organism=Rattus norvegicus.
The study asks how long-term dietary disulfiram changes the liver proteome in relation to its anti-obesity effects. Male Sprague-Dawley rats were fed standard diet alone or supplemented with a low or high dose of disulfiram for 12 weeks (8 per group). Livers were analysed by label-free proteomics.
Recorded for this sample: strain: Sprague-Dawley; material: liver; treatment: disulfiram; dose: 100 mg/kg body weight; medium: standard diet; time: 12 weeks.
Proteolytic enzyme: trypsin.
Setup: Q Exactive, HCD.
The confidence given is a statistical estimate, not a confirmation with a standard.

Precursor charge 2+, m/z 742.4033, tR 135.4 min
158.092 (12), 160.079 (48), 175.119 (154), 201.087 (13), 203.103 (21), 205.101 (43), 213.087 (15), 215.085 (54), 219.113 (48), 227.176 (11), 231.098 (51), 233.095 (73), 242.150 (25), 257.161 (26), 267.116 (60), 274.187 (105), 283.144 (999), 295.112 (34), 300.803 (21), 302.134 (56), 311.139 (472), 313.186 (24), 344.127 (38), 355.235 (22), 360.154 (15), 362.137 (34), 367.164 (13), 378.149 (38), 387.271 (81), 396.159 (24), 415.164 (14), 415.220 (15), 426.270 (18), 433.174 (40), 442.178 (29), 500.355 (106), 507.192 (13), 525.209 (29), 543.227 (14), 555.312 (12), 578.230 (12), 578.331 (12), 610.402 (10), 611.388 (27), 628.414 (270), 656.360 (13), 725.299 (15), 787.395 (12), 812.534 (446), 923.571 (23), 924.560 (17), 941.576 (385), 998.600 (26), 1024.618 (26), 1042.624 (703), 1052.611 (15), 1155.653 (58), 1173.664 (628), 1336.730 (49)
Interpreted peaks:
| m/z | ion |
|---|---|
| 175.119 | y1 +R |
| 274.187 | y2 +V |
| 387.271 | y3 +I |
| 500.355 | y4 +L |
| 628.414 | y5 +Q |
| 812.534 | y7 +AI |
| 941.576 | y8 +E |
| 1042.624 | y9 +T |
| 1173.664 | y10 +M |
| 1336.730 | y11 +Y |
| 311.139 | b2 +FY |
| 442.178 | b3 +M |
| 543.227 | b4 +T |
| 158.092 | y1-17 |
| 257.161 | y2-17 |
| 611.388 | y5-17 |
| 923.571 | y8-18 |
| 1024.618 | y9-18 |
| 1155.653 | y10-18 |
| 578.331 | y10-18^2 |
| 725.299 | b6-18 |
| 283.144 | a2 |
| 201.087 | internal EA |
| 203.103 | internal TE-28 |
| 205.101 | internal MT-28 |
| 213.087 | internal TE-18 |
| 215.085 | internal MT-18 |
| 227.176 | internal LI |
| 231.098 | internal TE |
| 233.095 | internal MT |
| 242.150 | internal IQ |
| 267.116 | internal YM-28 |
| 295.112 | internal YM |
| 302.134 | internal TEA |
| 313.186 | internal AIQ |
| 344.127 | internal MTE-18 |
| 355.235 | internal IQL |
| 362.137 | internal MTE |
| 378.149 | internal YMT-18 |
| 396.159 | internal YMT |
| 415.220 | internal TEAI |
| 426.270 | internal AIQL |
| 433.174 | internal MTEA |
Match: FYMTEAIQLIVR
Confidence: 99%
Calculated mass: 1482.7905 Da; Error: +1.1 ppm; Matched intensity: 94%; From protein: Phosphoglucomutase-1 (Pgm1, P38652); Position in protein: 65-76; Residues whose order the peaks leave open: A6-I7